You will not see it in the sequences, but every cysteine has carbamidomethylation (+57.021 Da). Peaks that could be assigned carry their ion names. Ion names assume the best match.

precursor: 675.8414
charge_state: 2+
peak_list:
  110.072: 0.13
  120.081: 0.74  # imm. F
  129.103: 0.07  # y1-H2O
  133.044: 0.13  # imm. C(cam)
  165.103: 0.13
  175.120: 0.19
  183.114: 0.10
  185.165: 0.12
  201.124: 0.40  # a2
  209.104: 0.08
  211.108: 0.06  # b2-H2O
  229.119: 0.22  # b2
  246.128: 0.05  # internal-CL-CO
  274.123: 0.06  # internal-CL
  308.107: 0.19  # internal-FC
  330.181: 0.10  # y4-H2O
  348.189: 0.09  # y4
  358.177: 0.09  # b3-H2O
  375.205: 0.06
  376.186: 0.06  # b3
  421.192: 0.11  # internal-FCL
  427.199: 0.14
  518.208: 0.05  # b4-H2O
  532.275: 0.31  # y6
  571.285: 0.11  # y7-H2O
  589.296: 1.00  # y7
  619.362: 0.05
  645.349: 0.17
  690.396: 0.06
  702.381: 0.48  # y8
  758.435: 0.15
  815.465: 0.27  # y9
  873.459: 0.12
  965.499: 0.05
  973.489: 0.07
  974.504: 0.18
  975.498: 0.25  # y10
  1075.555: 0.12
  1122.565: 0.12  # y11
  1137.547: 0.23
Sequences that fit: {"EVFCLIGPSGSGK": "very high, 99%"}
Modified residues: only the fixed ones
Theoretical neutral mass: 1349.6649 Da
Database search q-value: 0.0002
Protein: Glutamine transport ATP-binding protein GlnQ (glnQ5, A0ABY3YZP6)
Protein's organism: Streptomyces rimosus
Observed mass: 1349.668 Da
Order not fixed by the main ion series: E1-V2, P8-S9, G10-K13

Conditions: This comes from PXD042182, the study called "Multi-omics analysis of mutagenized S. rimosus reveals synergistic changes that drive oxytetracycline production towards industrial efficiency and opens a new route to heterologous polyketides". organism=Streptomyces rimosus subsp. rimosus. Sample details: material: cells. Digestion protease: trypsin. The experiment used Q Exactive HF as its mass spectrometer. Fragments with a clear isotope pattern were recalculated as singly charged ions.